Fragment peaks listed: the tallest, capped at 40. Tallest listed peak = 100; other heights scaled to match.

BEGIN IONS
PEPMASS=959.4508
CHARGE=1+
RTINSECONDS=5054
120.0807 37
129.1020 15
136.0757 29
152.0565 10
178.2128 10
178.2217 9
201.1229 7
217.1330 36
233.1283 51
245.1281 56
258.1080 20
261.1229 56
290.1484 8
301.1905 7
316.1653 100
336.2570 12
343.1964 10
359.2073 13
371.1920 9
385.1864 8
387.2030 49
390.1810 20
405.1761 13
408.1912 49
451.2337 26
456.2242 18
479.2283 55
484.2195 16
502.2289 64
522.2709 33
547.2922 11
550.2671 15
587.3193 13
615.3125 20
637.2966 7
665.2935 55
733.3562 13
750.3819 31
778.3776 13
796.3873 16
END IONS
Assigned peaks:
- y7, 796.3873
- b2 +YP, 261.1229
- b3 +F, 408.1912
- b4 +A, 479.2283
- b5 +A, 550.2671
- b6 +D, 665.2935
- b7 +L, 778.3776
- a2, 233.1283
- a4, 451.2337
- a5, 522.2709
- a6, 637.2966
- a7, 750.3819
- internal AAD, 258.1080
- internal FAA, 290.1484
- internal PFA, 316.1653
- internal AADL, 371.1920
- internal PFAA, 387.2030
- internal FAAD, 405.1761
- internal PFAAD, 502.2289
- internal PFAADL, 615.3125
- Imm-F, 120.0807
- Imm-Y, 136.0757
Best match: YPFAADLY
Assignment confidence: very strong, 99%
PTMs: none; Molecular formula: C48H62N8O13; Calculated mass: 958.4436 Da; Explained intensity: 73%; Protein: Ras GTPase-activating-like protein IQGAP1 (IQGAP1, P46940); Protein positions: 422-429; Precursor neutral mass: 958.444 Da

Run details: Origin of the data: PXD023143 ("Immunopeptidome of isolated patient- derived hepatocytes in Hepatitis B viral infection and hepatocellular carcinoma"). Sample organism: Homo sapiens. Sample details: extract: HLA-I bound peptides (immunoprecipitation). A protease was not used on the sample before the peptides were measured. Fragmentation: HCD; instrument: Orbitrap Fusion Lumos.